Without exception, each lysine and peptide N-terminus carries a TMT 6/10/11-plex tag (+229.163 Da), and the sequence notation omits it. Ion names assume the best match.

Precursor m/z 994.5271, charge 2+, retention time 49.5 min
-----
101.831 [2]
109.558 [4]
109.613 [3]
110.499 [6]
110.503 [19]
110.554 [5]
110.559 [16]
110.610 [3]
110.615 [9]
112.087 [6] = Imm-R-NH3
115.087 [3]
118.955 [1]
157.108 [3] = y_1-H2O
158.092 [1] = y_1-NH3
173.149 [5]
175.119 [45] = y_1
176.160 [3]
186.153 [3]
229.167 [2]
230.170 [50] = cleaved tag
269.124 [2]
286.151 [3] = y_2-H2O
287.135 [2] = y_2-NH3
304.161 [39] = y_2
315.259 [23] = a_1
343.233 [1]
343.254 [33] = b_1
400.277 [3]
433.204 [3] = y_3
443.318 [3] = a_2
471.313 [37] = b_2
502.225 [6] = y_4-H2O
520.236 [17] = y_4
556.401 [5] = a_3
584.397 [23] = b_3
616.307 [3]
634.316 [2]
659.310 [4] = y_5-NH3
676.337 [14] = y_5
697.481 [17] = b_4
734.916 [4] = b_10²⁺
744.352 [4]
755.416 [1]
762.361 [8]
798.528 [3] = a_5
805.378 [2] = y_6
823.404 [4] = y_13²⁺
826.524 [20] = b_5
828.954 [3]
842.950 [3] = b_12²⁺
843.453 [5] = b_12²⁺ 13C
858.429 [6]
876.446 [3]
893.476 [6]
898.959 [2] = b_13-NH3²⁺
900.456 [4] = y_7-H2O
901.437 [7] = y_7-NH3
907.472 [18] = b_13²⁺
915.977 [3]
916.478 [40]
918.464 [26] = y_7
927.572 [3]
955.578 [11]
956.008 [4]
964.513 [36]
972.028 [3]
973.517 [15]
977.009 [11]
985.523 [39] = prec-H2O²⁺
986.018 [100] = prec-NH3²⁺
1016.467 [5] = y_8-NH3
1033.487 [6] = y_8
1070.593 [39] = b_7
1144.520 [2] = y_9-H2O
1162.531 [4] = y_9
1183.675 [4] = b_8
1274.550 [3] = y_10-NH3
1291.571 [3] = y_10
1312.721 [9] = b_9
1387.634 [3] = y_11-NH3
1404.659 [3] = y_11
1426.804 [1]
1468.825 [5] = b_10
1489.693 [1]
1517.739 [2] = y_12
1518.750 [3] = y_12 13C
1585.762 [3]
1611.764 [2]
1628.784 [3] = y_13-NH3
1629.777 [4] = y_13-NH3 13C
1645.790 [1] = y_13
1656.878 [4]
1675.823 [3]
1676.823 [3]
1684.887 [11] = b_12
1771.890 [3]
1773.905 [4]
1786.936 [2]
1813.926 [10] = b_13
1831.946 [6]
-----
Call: IQLLEEDLERSEER, 99%
Theoretical neutral mass: 1987.0425 Da; Precursor error: -1.4 ppm; From protein: Tropomyosin (A4URH3); Residues whose order the peaks leave open: none

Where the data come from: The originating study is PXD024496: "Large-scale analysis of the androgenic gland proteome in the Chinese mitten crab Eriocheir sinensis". The sample material stems from Eriocheir sinensis. Peptides were generated by digestion with trypsin. Run on Q Exactive HF, fragmented with HCD.